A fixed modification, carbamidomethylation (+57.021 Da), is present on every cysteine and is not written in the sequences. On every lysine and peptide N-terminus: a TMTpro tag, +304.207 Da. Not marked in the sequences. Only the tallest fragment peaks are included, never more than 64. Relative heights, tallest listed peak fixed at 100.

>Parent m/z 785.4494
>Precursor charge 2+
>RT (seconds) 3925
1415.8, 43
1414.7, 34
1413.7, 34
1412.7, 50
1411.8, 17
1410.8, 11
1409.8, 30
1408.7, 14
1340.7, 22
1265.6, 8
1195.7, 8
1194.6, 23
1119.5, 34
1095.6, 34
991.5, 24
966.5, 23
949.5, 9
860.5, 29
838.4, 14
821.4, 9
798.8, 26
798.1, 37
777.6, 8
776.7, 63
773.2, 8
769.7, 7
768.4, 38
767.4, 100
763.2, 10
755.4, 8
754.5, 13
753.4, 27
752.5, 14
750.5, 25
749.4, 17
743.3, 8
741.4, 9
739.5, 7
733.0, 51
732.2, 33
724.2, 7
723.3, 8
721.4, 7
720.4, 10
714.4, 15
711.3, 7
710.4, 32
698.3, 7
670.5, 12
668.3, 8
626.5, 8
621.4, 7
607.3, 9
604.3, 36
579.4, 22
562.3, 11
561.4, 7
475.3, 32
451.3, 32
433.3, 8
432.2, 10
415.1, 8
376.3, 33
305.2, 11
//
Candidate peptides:
* AVEQQMQK, probability 0.99
Formula: C55[13C]14H118N14[15N]4O20S
Explained intensity: 38%
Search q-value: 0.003
Protein: Calcium homeostasis endoplasmic reticulum protein (CHERP, Q8IWX8)
Residues: 138-145
Order not fixed by the main ion series: none
Identified fragments: 376.3: b1 | 451.3: y1 | 475.3: b2 | 561.4: y2-H2O | 562.3: y2-NH3 | 579.4: y2 | 604.3: b3 | 710.4: y3 | 711.3: y3 M+1 | 714.4: b4-H2O | 776.7: parent-H2O(2+) | 821.4: y4-NH3 | 838.4: y4 | 860.5: b5 | 949.5: y5-NH3 | 966.5: y5 | 991.5: b6 | 1095.6: y6 | 1119.5: b7 | 1194.6: y7 | 1195.7: y7 M+1

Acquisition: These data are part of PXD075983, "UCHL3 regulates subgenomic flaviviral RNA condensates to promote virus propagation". Sample source (organism): Homo sapiens. Sample details: strain: HEK293; material: streptavidin pulldown of cell lysate; extract: biotinylated proteins (BASU proximity labelling, streptavidin enrichment); mixed conditions: ZIKV sfRNA-BoxB or control RNA motif, Zika virus or mock infection. Digestion enzyme: trypsin. The spectra come from Q Exactive HF, and fragmentation was by CID. Fragment tolerance: 0.5 m/z.